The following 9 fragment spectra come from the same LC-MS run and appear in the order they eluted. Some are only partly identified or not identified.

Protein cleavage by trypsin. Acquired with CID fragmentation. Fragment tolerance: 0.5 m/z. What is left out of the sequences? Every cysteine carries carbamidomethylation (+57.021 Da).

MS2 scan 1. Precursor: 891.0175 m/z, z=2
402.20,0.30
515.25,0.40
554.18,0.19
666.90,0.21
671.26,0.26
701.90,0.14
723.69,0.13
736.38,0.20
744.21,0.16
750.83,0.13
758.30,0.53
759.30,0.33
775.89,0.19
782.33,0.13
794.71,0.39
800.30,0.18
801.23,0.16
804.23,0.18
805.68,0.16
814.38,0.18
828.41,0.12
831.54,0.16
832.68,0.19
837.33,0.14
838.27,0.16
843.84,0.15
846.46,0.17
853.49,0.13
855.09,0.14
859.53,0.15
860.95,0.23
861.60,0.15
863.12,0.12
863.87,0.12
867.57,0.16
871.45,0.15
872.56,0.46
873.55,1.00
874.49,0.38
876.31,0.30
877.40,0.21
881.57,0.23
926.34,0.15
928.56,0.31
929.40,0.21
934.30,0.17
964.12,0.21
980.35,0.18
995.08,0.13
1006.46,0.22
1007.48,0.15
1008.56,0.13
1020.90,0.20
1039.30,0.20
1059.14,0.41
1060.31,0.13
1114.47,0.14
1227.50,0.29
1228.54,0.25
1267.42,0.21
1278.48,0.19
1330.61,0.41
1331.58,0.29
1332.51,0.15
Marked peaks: 402.20 (y3), 515.25 (y4), 671.26 (y6), 758.30 (y7), 871.45 (y8), 928.56 (y9), 1227.50 (y12), 554.18 (b5), 782.33 (b7), 1006.46 (b10-NH3), 853.49 (b8 or y8-H2O), 759.30 (y7 13C), 929.40 (y9 13C), 1007.48 (b10-NH3 13C), 1228.54 (y12 13C)
Possible identities: {"LDILVNNAGISGVILNR": "99%"}
Modified residues: none
Theoretical neutral mass: 1780.0207 Da
Precursor error: -0.1 ppm
Cleavages seen: 8 of 16

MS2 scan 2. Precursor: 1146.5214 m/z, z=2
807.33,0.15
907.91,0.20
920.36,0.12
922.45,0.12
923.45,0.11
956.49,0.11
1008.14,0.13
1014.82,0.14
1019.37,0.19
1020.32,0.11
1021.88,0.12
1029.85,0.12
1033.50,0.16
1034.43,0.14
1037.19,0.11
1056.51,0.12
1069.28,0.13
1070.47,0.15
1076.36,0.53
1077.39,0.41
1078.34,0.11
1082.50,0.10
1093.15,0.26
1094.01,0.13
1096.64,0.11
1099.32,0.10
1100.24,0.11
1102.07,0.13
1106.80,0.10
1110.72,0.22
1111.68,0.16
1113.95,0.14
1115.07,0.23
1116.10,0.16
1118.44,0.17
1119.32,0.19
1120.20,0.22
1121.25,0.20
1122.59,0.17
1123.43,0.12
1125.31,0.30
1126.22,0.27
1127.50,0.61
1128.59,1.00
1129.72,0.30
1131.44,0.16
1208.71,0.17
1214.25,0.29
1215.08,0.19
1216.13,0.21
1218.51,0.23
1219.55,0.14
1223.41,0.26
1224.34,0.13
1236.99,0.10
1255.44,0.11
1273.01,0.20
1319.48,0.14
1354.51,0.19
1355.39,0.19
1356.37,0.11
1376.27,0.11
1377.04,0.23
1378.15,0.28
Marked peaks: 807.33 (y7), 922.45 (y8), 1019.37 (y9), 1076.36 (y10), 1223.41 (y11), 1354.51 (y12), 1069.28 (b10), 920.36 (b9-H2O), 1255.44 (b12-H2O), 1020.32 (y9 13C), 1077.39 (y10 13C), 1224.34 (y11 13C), 1355.39 (y12 13C)
Possible identities: {"FGGDTPYSLMFGPDLCGTQTK": "45%", "FGGDTPYSLMFGPDICGTQTK": "45%"}

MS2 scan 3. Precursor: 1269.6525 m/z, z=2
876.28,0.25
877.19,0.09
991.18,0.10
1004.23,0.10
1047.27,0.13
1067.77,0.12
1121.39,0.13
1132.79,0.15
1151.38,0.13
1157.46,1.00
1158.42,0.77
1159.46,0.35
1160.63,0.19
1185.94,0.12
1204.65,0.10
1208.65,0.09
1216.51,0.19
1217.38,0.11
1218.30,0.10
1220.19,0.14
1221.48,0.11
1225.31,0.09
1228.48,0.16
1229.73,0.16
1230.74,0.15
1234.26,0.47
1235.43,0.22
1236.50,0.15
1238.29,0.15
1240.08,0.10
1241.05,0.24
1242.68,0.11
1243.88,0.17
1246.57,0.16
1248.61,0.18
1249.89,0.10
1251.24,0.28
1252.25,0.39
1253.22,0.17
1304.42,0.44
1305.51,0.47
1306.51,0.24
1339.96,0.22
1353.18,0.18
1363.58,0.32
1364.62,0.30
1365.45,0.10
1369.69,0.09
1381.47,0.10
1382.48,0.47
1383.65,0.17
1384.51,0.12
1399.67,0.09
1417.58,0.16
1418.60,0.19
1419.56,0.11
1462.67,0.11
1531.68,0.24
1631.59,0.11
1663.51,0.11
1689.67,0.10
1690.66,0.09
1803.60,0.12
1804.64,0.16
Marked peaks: 876.28 (y8), 1157.46 (y11), 1304.42 (y12), 1417.58 (y13), 1121.39 (b10), 1234.26 (b11), 1381.47 (b12), 991.18 (b9-NH3), 1216.51 (b11-H2O), 1363.58 (b12-H2O), 1531.68 (b14-H2O), 877.19 (y8 13C), 1158.42 (y11 13C), 1235.43 (b11 13C), 1364.62 (b12-H2O 13C)
Possible identities: {"LYQMQESGALLFPAINVNDSVTK": "60%", "another sequence or form": "40%"}

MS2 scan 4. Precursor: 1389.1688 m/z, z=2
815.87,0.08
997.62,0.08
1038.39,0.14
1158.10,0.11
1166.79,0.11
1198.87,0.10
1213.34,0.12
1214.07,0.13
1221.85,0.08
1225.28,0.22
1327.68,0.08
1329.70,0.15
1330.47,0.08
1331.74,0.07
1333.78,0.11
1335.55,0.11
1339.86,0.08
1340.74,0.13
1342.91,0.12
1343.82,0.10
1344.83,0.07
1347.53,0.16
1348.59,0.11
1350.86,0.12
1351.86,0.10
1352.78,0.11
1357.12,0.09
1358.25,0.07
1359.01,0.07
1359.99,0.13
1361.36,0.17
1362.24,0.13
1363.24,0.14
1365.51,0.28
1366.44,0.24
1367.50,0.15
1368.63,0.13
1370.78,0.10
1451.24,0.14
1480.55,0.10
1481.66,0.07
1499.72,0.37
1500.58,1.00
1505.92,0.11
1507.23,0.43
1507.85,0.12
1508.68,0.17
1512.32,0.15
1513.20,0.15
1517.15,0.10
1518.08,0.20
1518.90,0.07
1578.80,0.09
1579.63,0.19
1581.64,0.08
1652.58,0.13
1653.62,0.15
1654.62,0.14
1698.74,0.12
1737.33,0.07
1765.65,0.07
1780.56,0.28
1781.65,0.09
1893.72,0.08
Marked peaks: 1038.39 (y9), 1365.51 (y12), 1480.55 (y13), 1581.64 (y14), 1652.58 (y15), 1780.56 (y16), 1893.72 (y17), 997.62 (b9), 1347.53 (y12-H2O), 1348.59 (y12-H2O 13C), 1366.44 (y12 13C), 1653.62 (y15 13C), 1781.65 (y16 13C)
Possible identities: {"ELDGIQVELQATDPTEMGLDVFNSR": "90%"}
Modified residues: none
Theoretical neutral mass: 2776.3225 Da
Precursor error: +0.2 ppm
Cleavages seen: 7 of 24

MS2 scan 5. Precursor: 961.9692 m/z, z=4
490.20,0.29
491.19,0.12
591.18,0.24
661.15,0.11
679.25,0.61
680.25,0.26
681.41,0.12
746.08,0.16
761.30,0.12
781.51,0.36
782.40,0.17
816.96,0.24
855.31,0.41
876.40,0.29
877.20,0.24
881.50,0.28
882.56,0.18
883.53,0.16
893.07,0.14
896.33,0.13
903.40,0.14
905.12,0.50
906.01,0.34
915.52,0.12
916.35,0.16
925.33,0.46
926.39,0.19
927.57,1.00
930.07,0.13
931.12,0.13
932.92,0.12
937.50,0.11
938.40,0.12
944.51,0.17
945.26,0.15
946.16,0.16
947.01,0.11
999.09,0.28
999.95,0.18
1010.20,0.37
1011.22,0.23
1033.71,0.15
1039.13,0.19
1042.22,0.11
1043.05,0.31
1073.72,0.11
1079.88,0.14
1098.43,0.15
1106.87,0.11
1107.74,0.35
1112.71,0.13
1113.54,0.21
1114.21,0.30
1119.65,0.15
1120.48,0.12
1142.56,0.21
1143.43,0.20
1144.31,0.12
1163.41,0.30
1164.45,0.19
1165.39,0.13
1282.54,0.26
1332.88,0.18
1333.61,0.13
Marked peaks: 490.20 (y4), 591.18 (y5), 761.30 (y7), 876.40 (y8), 1163.41 (y10), 905.12 (y16²⁺), 999.09 (y18²⁺), 1106.87 (y20²⁺), 1142.56 (y21²⁺), 679.25 (b7), 781.51 (b17²⁺), 881.50 (b19²⁺), 925.33 (b20²⁺), 1010.20 (b22-H2O²⁺), 491.19 (y4 13C), 680.25 (b7 13C), 1164.45 (y10 13C)
Possible identities: {"VTPQPGVPSEEAGAAVAAESSTGTWTTVWTDGLTSLDR": "90%"}
Modified residues: none
Theoretical neutral mass: 3843.8439 Da
Precursor error: +1.0 ppm
Cleavages seen: 11 of 37

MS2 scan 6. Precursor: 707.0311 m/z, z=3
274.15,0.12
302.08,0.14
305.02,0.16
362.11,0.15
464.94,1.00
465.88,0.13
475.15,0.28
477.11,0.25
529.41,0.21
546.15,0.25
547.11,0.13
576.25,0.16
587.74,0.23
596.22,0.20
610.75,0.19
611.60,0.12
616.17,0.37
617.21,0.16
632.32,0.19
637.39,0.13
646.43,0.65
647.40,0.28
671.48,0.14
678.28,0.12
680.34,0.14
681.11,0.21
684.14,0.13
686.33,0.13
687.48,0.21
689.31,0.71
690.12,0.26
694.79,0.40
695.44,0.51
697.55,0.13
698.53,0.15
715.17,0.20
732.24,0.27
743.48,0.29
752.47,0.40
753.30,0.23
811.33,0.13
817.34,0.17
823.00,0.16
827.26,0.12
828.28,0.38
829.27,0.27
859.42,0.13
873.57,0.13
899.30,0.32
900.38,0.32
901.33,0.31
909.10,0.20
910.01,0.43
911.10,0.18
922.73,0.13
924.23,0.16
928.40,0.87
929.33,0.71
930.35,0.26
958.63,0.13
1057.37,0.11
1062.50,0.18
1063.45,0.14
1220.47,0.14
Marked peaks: 305.02 (y3), 362.11 (y4), 475.15 (y5), 546.15 (y6), 732.24 (y7), 928.40 (y9), 464.94 (y9²⁺), 1057.37 (y10), 529.41 (y10²⁺), 1220.47 (y11), 610.75 (y11²⁺), 646.43 (y12²⁺), 752.47 (y14²⁺), 302.08 (b2), 616.17 (b5), 715.17 (b6), 828.28 (b7), 899.30 (b8), 1062.50 (b9), 596.22 (b10²⁺), 694.79 (b12²⁺), 823.00 (b14²⁺), 958.63 (b17²⁺), 637.39 (y12-H2O²⁺), 617.21 (b5 13C), 1063.45 (b9 13C)
Possible identities: {"DWTNVVIAYEPVWAIGTGK": "85%", "DWTNVVLAYEPVWAIGTGK": "15%"}
Modified residues: none
Theoretical neutral mass: 2118.0786 Da
Precursor error: -3.4 ppm
Cleavages seen: 13 of 18

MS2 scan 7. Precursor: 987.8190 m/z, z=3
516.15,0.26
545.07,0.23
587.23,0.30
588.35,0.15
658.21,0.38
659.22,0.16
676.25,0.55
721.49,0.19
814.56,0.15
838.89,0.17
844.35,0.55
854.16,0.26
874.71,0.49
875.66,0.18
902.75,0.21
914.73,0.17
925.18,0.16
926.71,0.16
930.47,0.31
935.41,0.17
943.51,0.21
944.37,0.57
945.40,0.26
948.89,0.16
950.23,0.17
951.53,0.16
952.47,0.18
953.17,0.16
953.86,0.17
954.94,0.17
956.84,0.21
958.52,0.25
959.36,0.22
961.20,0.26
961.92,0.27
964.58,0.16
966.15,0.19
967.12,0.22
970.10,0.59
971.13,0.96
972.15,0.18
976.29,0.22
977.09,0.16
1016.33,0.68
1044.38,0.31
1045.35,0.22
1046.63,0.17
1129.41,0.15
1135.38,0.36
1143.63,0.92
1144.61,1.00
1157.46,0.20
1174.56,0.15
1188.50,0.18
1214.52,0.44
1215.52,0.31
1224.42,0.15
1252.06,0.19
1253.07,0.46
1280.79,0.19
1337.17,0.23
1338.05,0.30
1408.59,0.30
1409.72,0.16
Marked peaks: 516.15 (y6), 587.23 (y7), 930.47 (y10), 1044.38 (y11), 1157.46 (y12), 1214.52 (y13), 721.49 (y15²⁺), 935.41 (y19²⁺), 1143.63 (y23²⁺), 1253.07 (y25²⁺), 545.07 (b6), 676.25 (b7), 961.20 (b10), 874.71 (b17²⁺), 902.75 (b18²⁺), 1016.33 (b20²⁺), 1252.06 (b25²⁺), 1280.79 (b26²⁺), 1337.17 (b27²⁺), 1408.59 (b29²⁺), 658.21 (b7-H2O), 1129.41 (b22-H2O²⁺), 588.35 (y7 13C), 659.22 (b7-H2O 13C), 1045.35 (y11 13C), 1215.52 (y13 13C)
Possible identities: {"SGAEISMPGMMDTVLNLGLNDEVAGGLAAK": "90%"}
Modified residues: none
Theoretical neutral mass: 2960.4293 Da
Precursor error: +2.0 ppm
Cleavages seen: 16 of 29

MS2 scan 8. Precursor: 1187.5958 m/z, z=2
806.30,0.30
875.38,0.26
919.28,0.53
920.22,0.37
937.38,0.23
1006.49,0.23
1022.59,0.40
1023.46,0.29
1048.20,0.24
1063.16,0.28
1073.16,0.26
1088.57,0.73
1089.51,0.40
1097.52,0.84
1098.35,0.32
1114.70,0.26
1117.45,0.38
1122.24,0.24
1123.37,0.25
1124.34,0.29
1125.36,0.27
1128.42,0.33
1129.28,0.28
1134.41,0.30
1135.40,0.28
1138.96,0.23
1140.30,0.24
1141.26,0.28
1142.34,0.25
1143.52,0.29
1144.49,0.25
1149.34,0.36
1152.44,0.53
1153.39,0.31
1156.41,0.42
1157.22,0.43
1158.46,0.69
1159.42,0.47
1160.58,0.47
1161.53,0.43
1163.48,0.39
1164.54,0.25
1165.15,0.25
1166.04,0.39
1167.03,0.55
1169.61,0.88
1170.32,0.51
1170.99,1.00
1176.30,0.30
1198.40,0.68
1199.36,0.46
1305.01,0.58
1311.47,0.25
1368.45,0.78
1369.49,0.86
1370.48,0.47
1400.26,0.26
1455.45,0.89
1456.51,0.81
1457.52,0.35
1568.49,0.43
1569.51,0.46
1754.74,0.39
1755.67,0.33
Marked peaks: 937.38 (y8), 1198.40 (y10), 1311.47 (y11), 1368.45 (y12), 1455.45 (y13), 1568.49 (y14), 1754.74 (y15), 806.30 (b6), 919.28 (b7), 1006.49 (b8), 1158.46 (b10-H2O), 920.22 (b7 13C), 1159.42 (b10-H2O 13C), 1199.36 (y10 13C), 1456.51 (y13 13C), 1569.51 (y14 13C), 1755.67 (y15 13C)
Possible identities: {"FPVLYWLSGLTCTDENFIAK": "90%"}
Modified residues: only the fixed ones
Theoretical neutral mass: 2373.1715 Da
Precursor error: +2.3 ppm
Cleavages seen: 7 of 19

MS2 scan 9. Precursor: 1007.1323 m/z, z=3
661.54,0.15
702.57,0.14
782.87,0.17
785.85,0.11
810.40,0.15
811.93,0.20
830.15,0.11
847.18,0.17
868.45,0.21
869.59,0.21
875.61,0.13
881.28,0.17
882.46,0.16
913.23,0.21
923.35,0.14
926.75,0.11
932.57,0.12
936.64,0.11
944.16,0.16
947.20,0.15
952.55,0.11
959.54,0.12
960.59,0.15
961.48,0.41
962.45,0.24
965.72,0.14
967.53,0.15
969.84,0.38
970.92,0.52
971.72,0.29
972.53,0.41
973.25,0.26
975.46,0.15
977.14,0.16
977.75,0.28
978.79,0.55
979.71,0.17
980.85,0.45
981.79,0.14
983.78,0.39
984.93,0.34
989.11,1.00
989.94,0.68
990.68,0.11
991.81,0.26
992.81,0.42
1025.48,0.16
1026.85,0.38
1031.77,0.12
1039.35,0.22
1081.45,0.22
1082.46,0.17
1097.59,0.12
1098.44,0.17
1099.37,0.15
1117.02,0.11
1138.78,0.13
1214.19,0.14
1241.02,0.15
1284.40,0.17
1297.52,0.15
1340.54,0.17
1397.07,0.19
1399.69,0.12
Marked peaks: 810.40 (y6), 881.28 (y7), 1081.45 (y9), 811.93 (y14²⁺), 868.45 (y15²⁺), 961.48 (y16²⁺), 1025.48 (y17²⁺), 1098.44 (b10), 969.84 (b17²⁺), 952.55 (b9-H2O or y16-H2O²⁺), 1082.46 (y9 13C), 1099.37 (b10 13C)
Possible identities: {"IEDAIDEAIQWLDANQLAEADEFEDR": "90%"}
Modified residues: none
Theoretical neutral mass: 3018.3731 Da
Precursor error: +0.7 ppm
Cleavages seen: 7 of 25